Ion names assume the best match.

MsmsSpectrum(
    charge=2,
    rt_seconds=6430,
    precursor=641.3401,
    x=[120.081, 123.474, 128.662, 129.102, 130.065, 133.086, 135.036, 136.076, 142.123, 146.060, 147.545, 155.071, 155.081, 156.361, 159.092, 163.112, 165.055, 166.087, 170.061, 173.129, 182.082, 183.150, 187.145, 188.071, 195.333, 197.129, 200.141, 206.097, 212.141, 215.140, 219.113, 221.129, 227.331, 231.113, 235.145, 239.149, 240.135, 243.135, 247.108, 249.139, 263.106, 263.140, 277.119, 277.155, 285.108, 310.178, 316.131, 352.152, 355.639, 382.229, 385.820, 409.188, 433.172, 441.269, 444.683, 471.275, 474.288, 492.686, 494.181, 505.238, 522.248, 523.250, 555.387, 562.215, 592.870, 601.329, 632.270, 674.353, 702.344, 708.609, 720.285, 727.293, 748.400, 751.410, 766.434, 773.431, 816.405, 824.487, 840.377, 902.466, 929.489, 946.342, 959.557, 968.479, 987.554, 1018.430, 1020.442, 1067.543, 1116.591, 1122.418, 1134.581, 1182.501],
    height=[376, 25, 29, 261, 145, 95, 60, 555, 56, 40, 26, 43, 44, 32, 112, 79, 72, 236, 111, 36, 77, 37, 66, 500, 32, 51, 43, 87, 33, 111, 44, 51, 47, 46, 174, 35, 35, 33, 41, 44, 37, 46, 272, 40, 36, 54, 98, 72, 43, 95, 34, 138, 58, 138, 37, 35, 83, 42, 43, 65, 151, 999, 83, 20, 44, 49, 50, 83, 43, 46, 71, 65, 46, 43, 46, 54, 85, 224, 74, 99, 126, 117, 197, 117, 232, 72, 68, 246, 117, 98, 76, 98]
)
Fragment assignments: 120.081: imm(F), 136.076: imm(Y), 166.087: y1, 187.145: a2, 197.129: b2-H2O, 215.140: b2, 277.119: y2-H2O, 433.172: PDGY internal, 555.387: b5, 562.215: PDGYE internal, 727.293: y6, 824.487: b8, 840.377: y7, 959.557: a9, 968.479: y8, 987.554: b9, 1067.543: y9, 1116.591: b10
Assignment: LTVKLPDGYEF
Estimated confidence: 0.99
Alternative assignments: -
Modifications: none; Elemental formula: C61H92N12O18; Monoisotopic mass: 1280.6653 Da; Share of listed intensity explained: 33%; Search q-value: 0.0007; Protein: Galectin-1 (LGALS1, P09382); Protein positions: 97-107; Species: Homo sapiens; Measured neutral mass: 1280.666 Da; Order not shown by the fragments: L1-T2, P6-G8

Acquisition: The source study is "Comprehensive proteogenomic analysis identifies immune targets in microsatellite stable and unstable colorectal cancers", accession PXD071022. The sample analysed here came from Homo sapiens. The spectra come from peptides that were not subjected to protease digestion. Mass spectrometer used: Orbitrap Ascend.